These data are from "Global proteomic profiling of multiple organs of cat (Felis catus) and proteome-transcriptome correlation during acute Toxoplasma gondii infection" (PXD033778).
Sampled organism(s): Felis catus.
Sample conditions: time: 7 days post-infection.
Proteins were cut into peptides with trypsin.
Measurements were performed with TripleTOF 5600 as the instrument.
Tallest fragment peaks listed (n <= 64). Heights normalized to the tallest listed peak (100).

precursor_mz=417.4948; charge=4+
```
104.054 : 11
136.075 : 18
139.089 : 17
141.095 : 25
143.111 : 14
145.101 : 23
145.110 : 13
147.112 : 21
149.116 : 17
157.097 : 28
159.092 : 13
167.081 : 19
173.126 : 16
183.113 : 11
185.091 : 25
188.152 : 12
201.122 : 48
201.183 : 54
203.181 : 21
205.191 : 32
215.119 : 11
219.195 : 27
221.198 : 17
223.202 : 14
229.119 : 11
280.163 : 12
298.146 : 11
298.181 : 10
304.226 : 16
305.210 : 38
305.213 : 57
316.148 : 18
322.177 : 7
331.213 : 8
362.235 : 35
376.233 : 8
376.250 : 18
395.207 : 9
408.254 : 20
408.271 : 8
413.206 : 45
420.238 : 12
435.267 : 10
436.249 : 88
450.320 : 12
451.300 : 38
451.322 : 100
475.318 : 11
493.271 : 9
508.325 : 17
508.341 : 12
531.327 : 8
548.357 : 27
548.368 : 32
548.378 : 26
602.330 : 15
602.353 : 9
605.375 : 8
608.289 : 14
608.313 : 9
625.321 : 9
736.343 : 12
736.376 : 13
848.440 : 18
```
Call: (+304.21)-MPSLDISAPK(+304.21)
Chance of being right: 90%
Chemical formula: C60[13C]14H127N17[15N]2O21S; From protein: AHNAK nucleoprotein (AHNAK, A0ABI8ARF9); Organism: Felis catus; Order taken from the database: P2-D5, I6-A8
Ion assignments:
451.322: y1 +K(+304.21)
548.368: y2 +P
436.249: b1 +(+304.21)-M
848.440: b5
602.330: b3-H2O
408.254: a1
316.148: internal-SLD
413.206: internal-PSLD
104.054: M immonium
305.213: whole tag